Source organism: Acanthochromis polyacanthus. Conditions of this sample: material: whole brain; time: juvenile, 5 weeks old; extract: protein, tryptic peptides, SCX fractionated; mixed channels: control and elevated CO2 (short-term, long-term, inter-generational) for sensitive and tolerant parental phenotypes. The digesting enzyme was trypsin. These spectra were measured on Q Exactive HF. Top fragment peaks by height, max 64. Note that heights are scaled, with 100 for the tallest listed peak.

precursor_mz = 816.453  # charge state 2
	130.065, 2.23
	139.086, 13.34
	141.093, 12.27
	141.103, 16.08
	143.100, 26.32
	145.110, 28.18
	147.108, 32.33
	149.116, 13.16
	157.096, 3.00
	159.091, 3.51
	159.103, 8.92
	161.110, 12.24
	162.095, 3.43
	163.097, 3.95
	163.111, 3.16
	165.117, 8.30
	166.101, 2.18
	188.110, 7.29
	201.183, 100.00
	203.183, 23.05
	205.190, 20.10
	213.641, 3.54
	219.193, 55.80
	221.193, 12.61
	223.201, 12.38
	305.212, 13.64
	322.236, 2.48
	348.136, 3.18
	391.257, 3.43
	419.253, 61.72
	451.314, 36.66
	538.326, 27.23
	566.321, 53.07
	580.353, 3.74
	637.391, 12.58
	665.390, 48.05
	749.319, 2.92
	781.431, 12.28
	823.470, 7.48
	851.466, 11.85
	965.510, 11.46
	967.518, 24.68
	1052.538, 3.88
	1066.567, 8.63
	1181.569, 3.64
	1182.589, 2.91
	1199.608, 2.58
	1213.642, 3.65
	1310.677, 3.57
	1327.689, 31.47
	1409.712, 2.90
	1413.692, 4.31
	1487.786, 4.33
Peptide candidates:
1) (+304.21)-NFVWNSEK(+304.21): 0.99
Mods: an iTRAQ 8-plex tag on the N-terminus and an iTRAQ 8-plex tag on K8 | Elemental formula: C61[13C]14H114N18[15N]2O20 | Share of listed intensity explained: 42%
Annotated peaks:
- 159.091: imm W
- 305.212: whole tag
- 391.257: a1
- 419.253: b1
- 451.314: y1
- 538.326: a2
- 566.321: b2
- 580.353: y2
- 637.391: a3
- 665.390: b3
- 781.431: y4
- 823.470: a4
- 851.466: b4
- 965.510: b5
- 967.518: y5
- 1052.538: b6
- 1066.567: y6
- 1181.569: b7
- 1213.642: y7